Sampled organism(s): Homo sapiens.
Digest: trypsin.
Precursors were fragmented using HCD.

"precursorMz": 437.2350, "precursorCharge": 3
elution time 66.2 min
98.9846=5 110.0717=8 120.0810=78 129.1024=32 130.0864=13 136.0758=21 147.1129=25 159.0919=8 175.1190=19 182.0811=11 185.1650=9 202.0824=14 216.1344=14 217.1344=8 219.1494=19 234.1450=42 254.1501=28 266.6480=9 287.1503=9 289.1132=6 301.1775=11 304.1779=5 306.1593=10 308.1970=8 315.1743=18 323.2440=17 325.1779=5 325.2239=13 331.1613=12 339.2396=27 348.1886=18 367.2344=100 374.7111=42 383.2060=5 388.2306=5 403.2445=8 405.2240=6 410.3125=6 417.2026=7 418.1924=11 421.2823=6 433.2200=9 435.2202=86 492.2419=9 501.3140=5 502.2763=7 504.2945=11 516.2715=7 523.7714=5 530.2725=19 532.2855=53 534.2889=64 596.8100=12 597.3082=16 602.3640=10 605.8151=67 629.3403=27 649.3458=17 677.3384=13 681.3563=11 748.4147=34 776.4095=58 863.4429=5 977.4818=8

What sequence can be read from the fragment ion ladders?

For the precursor at m/z 437.2350 in charge state 3+, the neutral mass is 1308.683 Da.

y-ion ladder, read starting at the C-terminus, from H2O plus a proton (19.018):
y1 147.1129: +128.0951 = K
y2 234.1450: +87.0321 = S
y3 348.1886: +114.0436 = N
y4 435.2202: +87.0316 = S
y5 534.2889: +99.0687 = V
y6 681.3563: +147.0674 = F
Delta (MH+ - last y): 628.33 = an unread stretch

b ladder, read from the N-terminal end, beginning with a proton (1.007):
b(n) 403.2445: +402.2372 = an unread stretch
b(n) 532.2855: +129.0410 = E
b(n) 629.3403: +97.0548 = P
b(n) 776.4095: +147.0692 = F

Partial sequence: <gap 402.2372>EPFVSNSK.

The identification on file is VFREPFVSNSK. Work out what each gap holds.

VFR accounts for the 402.2372 gap (calc. 402.238).
Total: 1308.683 Da calculated, 1308.683 Da from the precursor.

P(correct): 99%
Peak labels: 120.0810 immonium F, 129.1024 y1-H2O, 130.0864 y1-NH3, 147.1129 y1, 202.0824 SN internal, 216.1344 y2-H2O, 219.1494 a2, 234.1450 y2, 266.6480 b4^2, 289.1132 SNS internal, 304.1779 FR internal, 315.1743 b5^2, 331.1613 y3-NH3, 348.1886 y3, 383.2060 REP internal, 403.2445 b3, 418.1924 y4-NH3, 433.2200 FRE internal, 435.2202 y4, 504.2945 a4, 523.7714 y9-NH3^2, 530.2725 b9-NH3^2, 532.2855 b4, 534.2889 y5, 596.8100 y10-H2O^2, 597.3082 y10-H2O^2 13C, 605.8151 y10^2, 629.3403 b5, 681.3563 y6, 748.4147 a6, 776.4095 b6